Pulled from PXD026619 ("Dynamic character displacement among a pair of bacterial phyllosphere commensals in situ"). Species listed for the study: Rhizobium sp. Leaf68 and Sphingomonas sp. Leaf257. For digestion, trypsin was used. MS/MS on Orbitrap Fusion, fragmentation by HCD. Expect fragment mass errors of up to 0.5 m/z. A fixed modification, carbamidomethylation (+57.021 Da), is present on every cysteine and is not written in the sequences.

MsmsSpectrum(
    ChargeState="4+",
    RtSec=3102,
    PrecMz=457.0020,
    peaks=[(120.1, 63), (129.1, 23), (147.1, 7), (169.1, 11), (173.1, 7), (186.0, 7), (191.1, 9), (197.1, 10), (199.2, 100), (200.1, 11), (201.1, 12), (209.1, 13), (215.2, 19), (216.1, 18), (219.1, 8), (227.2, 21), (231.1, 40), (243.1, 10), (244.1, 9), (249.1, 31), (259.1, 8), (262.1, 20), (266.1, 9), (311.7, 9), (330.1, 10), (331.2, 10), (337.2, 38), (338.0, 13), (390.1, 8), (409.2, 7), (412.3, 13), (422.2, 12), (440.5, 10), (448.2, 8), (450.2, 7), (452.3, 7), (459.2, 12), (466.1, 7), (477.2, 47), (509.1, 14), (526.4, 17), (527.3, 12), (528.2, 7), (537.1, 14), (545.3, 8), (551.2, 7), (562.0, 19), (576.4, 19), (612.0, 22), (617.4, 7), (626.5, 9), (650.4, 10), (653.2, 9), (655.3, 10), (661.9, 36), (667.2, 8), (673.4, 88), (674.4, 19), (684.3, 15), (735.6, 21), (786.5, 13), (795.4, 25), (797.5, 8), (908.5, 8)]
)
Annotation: 147.1 y1+, 262.1 y2+, 390.1 y3+, 477.2 y4+, 576.4 y5+, 673.4 y6+, 337.2 y6++, 786.5 y7+, 526.4 y9++, 562.0 y10++, 626.5 y11++, 661.9 y12++, 735.6 y13++, 227.2 b2+, 129.1 y1-H2O+, 459.2 y4-H2O+, 617.4 y11-H2O++, 199.2 a2+, 120.1 imm(F), 674.4 y6+ isotope
First choice: LIEFAEAHQIPVSKDK
Probability: 0.99
Elemental formula: C83H133N21O25
Calculated mass: 1823.9781 Da
Error: +0.4 ppm
Matched intensity: 53%
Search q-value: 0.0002
Measured neutral mass: 1823.979 Da